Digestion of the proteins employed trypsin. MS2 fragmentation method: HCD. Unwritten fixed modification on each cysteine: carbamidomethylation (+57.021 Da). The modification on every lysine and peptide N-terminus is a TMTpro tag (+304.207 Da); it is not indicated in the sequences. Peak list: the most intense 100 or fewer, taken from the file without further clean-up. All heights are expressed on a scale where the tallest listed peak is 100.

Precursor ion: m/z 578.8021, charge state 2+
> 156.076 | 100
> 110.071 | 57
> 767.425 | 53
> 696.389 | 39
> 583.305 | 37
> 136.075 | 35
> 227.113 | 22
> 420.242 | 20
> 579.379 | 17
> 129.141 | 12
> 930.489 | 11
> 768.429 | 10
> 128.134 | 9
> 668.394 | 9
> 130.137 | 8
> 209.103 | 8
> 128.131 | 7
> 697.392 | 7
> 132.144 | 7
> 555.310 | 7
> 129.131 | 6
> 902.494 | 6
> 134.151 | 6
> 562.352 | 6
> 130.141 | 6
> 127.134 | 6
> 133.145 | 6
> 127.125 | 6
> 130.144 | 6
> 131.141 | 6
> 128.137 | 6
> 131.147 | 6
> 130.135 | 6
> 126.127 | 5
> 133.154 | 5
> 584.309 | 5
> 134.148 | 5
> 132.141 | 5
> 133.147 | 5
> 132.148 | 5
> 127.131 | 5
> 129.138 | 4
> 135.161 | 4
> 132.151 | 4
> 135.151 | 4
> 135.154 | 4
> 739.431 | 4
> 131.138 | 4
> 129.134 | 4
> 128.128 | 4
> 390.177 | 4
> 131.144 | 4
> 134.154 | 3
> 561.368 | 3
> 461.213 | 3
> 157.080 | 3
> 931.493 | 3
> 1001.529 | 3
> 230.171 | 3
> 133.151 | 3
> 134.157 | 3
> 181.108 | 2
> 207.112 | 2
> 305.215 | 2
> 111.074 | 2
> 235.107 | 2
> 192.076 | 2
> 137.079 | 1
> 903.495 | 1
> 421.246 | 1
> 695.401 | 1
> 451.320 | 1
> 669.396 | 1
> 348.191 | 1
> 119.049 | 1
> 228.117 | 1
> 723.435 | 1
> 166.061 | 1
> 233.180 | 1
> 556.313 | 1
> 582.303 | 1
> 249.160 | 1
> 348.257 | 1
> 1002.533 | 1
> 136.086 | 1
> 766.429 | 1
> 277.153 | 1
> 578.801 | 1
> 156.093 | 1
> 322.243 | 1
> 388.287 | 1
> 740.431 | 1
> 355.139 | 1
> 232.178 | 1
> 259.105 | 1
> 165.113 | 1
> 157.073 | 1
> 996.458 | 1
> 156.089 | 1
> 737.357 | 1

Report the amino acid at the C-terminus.
Histidine, i.e. H.

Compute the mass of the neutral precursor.
1155.590 Da; that is (m/z − 1.00728) times 2.

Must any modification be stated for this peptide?
No reportable modification.

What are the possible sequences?
DYIAYAH, probability 0.99

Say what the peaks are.
y1 = 156.076, H immonium = 110.071, b4 = 767.425, b3 = 696.389, b2 = 583.305, Y immonium = 136.075, y2 = 227.113, b1 = 420.242, tag reporter = 129.141, b5 = 930.489, b4 isotope = 768.429, tag reporter = 128.134, a3 = 668.394, tag reporter = 130.137, y2-H2O = 209.103, tag reporter = 128.131, b3 isotope = 697.392, tag reporter = 132.144, a2 = 555.310, tag reporter = 129.131, a5 = 902.494, tag reporter = 134.151, tag reporter = 130.141, tag reporter = 127.134, tag reporter = 133.145, tag reporter = 127.125, tag reporter = 130.144, tag reporter = 131.141, tag reporter = 128.137, tag reporter = 131.147, tag reporter = 130.135, tag reporter = 126.127, tag reporter = 133.154, b2 isotope = 584.309, tag reporter = 134.148, tag reporter = 132.141, tag reporter = 133.147, tag reporter = 132.148, tag reporter = 127.131, tag reporter = 129.138, tag reporter = 135.161, tag reporter = 132.151, tag reporter = 135.151, tag reporter = 135.154, a4 = 739.431, tag reporter = 131.138, tag reporter = 129.134, tag reporter = 128.128, y3 = 390.177, tag reporter = 131.144, tag reporter = 134.154, y4 = 461.213, b5 isotope = 931.493, b6 = 1001.529, tag reporter = 133.151, tag reporter = 134.157, internal AY-CO = 207.112, intact tag = 305.215, H immonium isotope = 111.074, internal AY = 235.107, Y immonium isotope = 137.079, a5 isotope = 903.495, b1 isotope = 421.246, a3 isotope = 669.396, internal YIA = 348.191, y2 isotope = 228.117, a2 isotope = 556.313, internal YI-CO = 249.160, b6 isotope = 1002.533, internal YI = 277.153, precursor 2+ = 578.801, a4 isotope = 740.431, y6 = 737.357

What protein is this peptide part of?
DNA replication licensing factor MCM4 (MCM4, P33991), residues 689 to 695.

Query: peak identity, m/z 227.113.
m/z 227.113 is assigned as y2, that is, the last 2 residues (AH), charge 1+.

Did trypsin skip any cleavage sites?
No, none.

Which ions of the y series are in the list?
y1, y2, y3, y4 and y6.